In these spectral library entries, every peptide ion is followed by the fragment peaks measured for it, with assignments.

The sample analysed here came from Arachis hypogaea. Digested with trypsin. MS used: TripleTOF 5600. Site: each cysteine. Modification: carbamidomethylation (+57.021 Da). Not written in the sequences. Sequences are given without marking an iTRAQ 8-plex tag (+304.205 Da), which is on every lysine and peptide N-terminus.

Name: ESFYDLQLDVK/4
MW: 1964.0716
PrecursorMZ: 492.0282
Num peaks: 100
129.1011 6
130.0858 8
136.0728 66 immonium Y
141.0932 14
143.0990 11
145.1024 17
147.1086 8
187.1060 9
201.1206 26
201.1817 58
203.1841 19
207.1127 20
215.1181 10
219.1916 29
221.1934 12
229.1154 11
233.1268 7
235.1054 6
242.1489 16
279.0966 26
303.1633 3
305.1957 4
305.2020 24
305.2119 18 whole tag
311.1433 5
324.2278 3
339.1709 8
340.1534 7
346.1800 7
348.1592 4
357.1803 11
362.2227 4
374.1766 4
376.2571 5
391.2007 3
392.1812 8 int. YDL
406.2558 11 a1
409.2224 3
411.2103 4
418.2892 3
422.1815 3
426.1625 9 int. FYD
426.1853 6
433.2477 3
434.2519 73 b1
435.2477 9
447.2306 3
450.3225 3
451.3173 100 y1
452.2772 4
461.3045 6
475.3060 5
502.2737 3
503.2718 32 b2-18
503.2931 11
505.2882 3
509.3064 4
513.1923 3 int. SFYD
514.2105 3
520.2402 3
520.2853 3
521.2773 37 b2
521.2984 32
550.3811 32 y2
550.4052 8
588.3937 3
605.3883 3
622.3469 8
622.3738 5
638.3405 4
640.3337 6
640.3620 10 a3
641.3839 3
650.3112 3
650.3404 15 b3-18
650.3577 3
650.3630 7
650.3852 4
665.4071 19 y3
665.4295 5
665.4492 3
668.3499 27 b3
668.3711 26
760.4922 3 y4-18
778.4976 8 y4
779.5275 3
831.4236 3 b4
831.4578 7
832.4343 3
869.5149 4
869.5519 5
888.5403 5 y5-18
928.4040 3
928.4454 9 b5-18
928.4727 5
946.4297 32 b5
946.4662 40
946.4933 14
1059.5262 5 b6
1059.5778 5
Confidence: 99%

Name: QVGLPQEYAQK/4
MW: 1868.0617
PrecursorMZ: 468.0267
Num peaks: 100
101.0688 6
136.0737 46 immonium Y
139.0844 6
141.0890 9
141.1002 10
143.1003 23
145.1006 24
147.1070 17
163.1102 7
185.0974 7
198.1201 8
201.1808 52
203.1817 17
219.1906 35
221.1961 14
226.1197 38
255.1484 8
258.1065 7
272.1695 6
300.1163 5
304.2353 4
305.2056 35
305.2124 32 whole tag
321.2136 7
322.2345 18
323.2149 5
335.6885 4
338.1355 7
344.1659 9
349.2244 9
355.1652 29
362.2318 5
371.2408 16
388.2383 6
404.2828 12
404.3015 4
405.2767 11 a1
406.2591 5
415.2094 4
418.2990 8
419.2616 4
420.2371 4
432.2697 4
433.2692 100 b1
451.3118 65 y1
451.3318 25
452.2762 5
455.1917 4
461.2974 20
461.3286 4
486.2806 6
490.2284 7
504.3467 7 a2
518.2192 5 int. PQEY
518.2405 5
522.3595 4
525.2831 4
532.3465 16 b2
534.3139 4
545.2924 4
562.3085 5
562.3544 18 y2-17
564.4100 5
573.2927 13
573.3171 7
574.3065 3
574.3753 5
574.3946 10
579.3587 4
579.3775 6 y2
580.3503 6
581.3658 7
588.3773 5
589.2736 7
589.3419 12
589.3643 54 b3
589.3914 10
645.4340 9
650.4116 9 y3
650.4286 5
651.4420 7
670.3493 11
670.3742 4
674.4380 7
674.4737 6
691.4008 6
693.3377 6
702.4360 14 b4
702.4562 19
702.4817 5
757.3923 4
813.4698 8 y4
813.5012 5
829.4258 4
879.5753 6
935.5768 8
942.5047 5 y5
942.5488 8
1167.6372 9 y7
1402.7966 19
Confidence: 99%

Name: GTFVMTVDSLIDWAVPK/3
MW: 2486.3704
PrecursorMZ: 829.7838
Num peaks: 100
130.0622 4
132.0747 3
136.0700 6
141.0976 4
143.0954 5
145.1006 4
159.0870 18
169.0925 4
173.1262 3
201.1199 4
201.1788 8
203.1814 3
219.1877 8
221.1903 4
249.1245 4 int. TF
250.1473 3
255.0844 5
258.1211 4 int. WA
259.0902 5
284.1192 4
298.1371 4
302.1086 3
305.2065 6
316.1546 2
362.2356 2 b1
373.1501 3 int. DWA
418.2927 2
424.2397 3
451.3119 14 y1
451.3344 6
463.2896 3 b2
522.3484 3
547.3755 5
548.3686 100 y2
577.3402 3
589.3210 2
610.3298 3
610.3577 8 b3
621.8195 5
647.4379 15 y3
709.4159 18 b4
709.4397 5
709.4502 5
718.4030 2
718.4733 8 y4
718.4971 5
730.4289 4
734.9216 3
740.3882 3
740.4098 3
762.4282 3
776.4230 2
794.4633 2
832.5278 3
840.4609 12 b5
840.5099 3
841.4366 3
841.4825 3
845.4499 3
846.4818 3
847.4994 3
875.5351 2
885.4553 2
887.4812 8
904.5511 3 y5
904.5939 3
913.4880 2
923.4686 3
923.4955 14 b6-18
923.5310 3
941.5036 13 b6
941.5364 5
945.6091 3
1002.4845 4
1002.5158 4
1019.5745 4 y6
1019.6003 5
1022.5685 12 b7-18
1022.6031 3
1040.5463 2
1040.5768 5 b7
1040.5947 4
1112.6324 7
1153.6333 2
1155.5712 4
1155.6122 5 b8
1155.6490 4
1159.6104 3
1172.6006 4
1172.6444 2
1224.5981 4
1224.6165 4
1224.6215 9 b9-18
1224.6646 7
1242.6342 3 b9
1242.6945 3
1243.6633 6
1337.7035 8 b10-18
1355.7240 3 b10
1355.7791 3
Confidence: 99%

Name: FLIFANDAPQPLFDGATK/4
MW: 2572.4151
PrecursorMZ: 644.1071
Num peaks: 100
103.0524 4
129.1014 2
141.0962 9
143.1012 9
145.1019 11
147.1070 7
159.1024 2
161.1095 2
163.1095 2
173.0541 3
183.1472 22
186.0877 3 int. AN
188.1457 2
191.1165 6
198.1221 8
201.1808 20
202.0821 2 int. ND-28
203.1819 6
211.1425 13
215.1219 2
217.0971 2
219.1107 4
219.1909 13
219.2014 3
221.1914 3
226.1182 35 int. PQ
230.0759 7 int. ND
233.1328 2
233.1633 4 int. IF-28
235.1061 2
244.0942 2 int. DGA
261.1594 2 int. IF
263.1016 5 int. FD
266.0750 2
284.0884 4
301.1134 12 int. AND
304.2282 2
305.2115 12 whole tag
316.1706 2
320.1261 4 int. FDG
327.1254 2
327.1378 2
333.1578 2 int. FAN
334.1780 2
345.1519 2
355.1295 2
358.2145 4 int. PLF
372.1553 2 int. ANDA
408.2592 2
424.2839 15 a1
431.1516 3
431.1683 3
436.2522 4
444.2281 2
448.1868 7 int. FAND
451.3183 27 y1
452.2805 87 b1
473.2420 9 int. PLFD
474.1976 3
537.3695 15 a2
538.3601 2
552.3622 2
552.3660 20 y2
553.3604 2
553.3803 2
564.3558 2
564.3758 2
565.3655 100 b2
623.4052 4 y3
650.4571 9 a3
677.4462 4
678.4486 61 b3
678.4753 9
680.4100 5
680.4371 16 y4
777.4304 2 y5-18
777.4531 2
795.4192 2
795.4546 11 y5
795.4858 3
797.5193 4
825.5103 2
825.5156 13 b4
825.5371 8
896.5359 3
896.5634 4 b5
924.5096 2 y6-18
942.4970 4
942.5293 8 y6
1010.6038 2 b6
1125.6136 3
1125.6300 7 b7
1125.6489 2
1134.6439 3 y8-18
1152.6505 4 y8
1152.6654 3
1152.6879 5
1196.6394 3
1196.6681 6 b8
1196.6996 4
Confidence: 99%

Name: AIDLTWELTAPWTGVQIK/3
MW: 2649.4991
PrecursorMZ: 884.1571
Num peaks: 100
110.0666 33
130.0609 41
136.0700 29
141.0889 38
143.0970 31
145.0956 31
147.1058 27
159.0893 100 immonium W
175.1161 33
201.0855 26
201.1756 60
219.1876 58
255.0823 35
256.1430 51
259.0915 71
284.1446 24
305.2200 22
308.1590 33
312.1764 20
316.1299 24
326.1759 20
327.1436 20
340.1870 33
357.1880 18
376.2423 75 b1
376.2692 18
386.1947 18
392.2370 32
404.2729 46
418.3012 27
425.2146 23
442.2093 26 int. PWTG
451.3139 96 y1
451.3378 30
461.2890 22
468.2522 24
474.2165 23
489.3256 29 b2
513.2876 15
514.2814 20
541.2736 16 int. PWTGV
564.3837 20
564.3994 29 y2
564.4301 15
577.3356 16
582.3073 28
591.3519 20
595.2924 16
604.3460 56
604.3695 64 b3
604.3906 15
629.3687 35
652.4063 17
669.3384 20 int. PWTGVQ
673.3039 16
674.4478 16 y3-18
675.4517 17
692.4658 32 y3
696.4254 20
703.3984 16
713.4268 18
717.4465 46 b4
735.4708 15
749.4348 15
753.4473 23
774.4572 20
774.4968 22 y4-17
776.4526 15
777.3832 16
791.5338 26 y4
800.4562 22
800.4841 56 b5-18
800.5148 16
810.4544 15
818.4908 91 b5
818.5469 20
848.5604 33 y5
901.5438 15
920.5623 19
949.6235 28
950.6442 15
962.5118 23
986.5865 38
997.5710 16
1004.5566 15 b6
1004.6061 24
1005.5867 38
1133.6119 71 b7
1133.6605 23
1134.5654 19
1186.6816 19
1214.7101 22 y8-18
1214.7391 16
1232.7397 22 y8
1232.7875 24
1233.7207 23
1246.7313 24
1329.7736 20
1362.6853 16
1400.7844 39 b10-18
Confidence: 99%